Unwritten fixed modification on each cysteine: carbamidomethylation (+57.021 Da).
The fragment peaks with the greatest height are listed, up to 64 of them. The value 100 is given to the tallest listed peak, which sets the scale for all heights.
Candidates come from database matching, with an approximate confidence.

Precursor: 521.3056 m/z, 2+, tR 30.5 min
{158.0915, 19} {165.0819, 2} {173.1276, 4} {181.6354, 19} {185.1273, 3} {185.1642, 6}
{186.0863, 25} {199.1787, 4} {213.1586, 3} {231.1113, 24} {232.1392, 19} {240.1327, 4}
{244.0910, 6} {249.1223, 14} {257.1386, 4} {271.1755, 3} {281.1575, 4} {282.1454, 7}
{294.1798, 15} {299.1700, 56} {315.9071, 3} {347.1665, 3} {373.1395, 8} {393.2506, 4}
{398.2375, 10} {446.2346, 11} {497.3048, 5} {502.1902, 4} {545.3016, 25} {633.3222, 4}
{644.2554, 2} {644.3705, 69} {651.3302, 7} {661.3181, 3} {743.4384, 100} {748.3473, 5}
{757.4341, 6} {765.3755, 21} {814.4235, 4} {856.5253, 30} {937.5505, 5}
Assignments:
y(2) +GR: 232.1392
y(3) +D: 347.1665
y(4) +V: 446.2346
y(5) +V: 545.3016
y(6) +V: 644.3705
y(7) +V: 743.4384
y(8) +I: 856.5253
b(2) +NA: 186.0863
b(3) +I: 299.1700
b(4) +V: 398.2375
b(5) +V: 497.3048
b(3)-H2O: 281.1575
b(3)-NH3: 282.1454
a(2): 158.0915
a(3): 271.1755
internal AI: 185.1273
internal IV-CO: 185.1642
internal IV: 213.1586
Rank 1: NAIVVVVDGR
Estimated probability: 99%
Modified residues: none
Formula: C45H80N14O14
Monoisotopic mass: 1040.5978 Da
Precursor error: -1.1 ppm
Explained intensity: 70%
Bonds covered: 7 of 9
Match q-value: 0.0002
Taxon: Saccharomyces cerevisiae
Peptide ends: one end was not made by the enzyme

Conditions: The sample derives from Saccharomyces cerevisiae. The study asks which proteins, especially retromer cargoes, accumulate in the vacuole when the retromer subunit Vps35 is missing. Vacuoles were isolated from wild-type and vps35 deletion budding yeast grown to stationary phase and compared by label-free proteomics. Recorded for this sample: strain: BY4741; material: isolated vacuoles; genotype: wild type; time: stationary phase. The protease used was trypsin. Measured on Orbitrap Eclipse (HCD).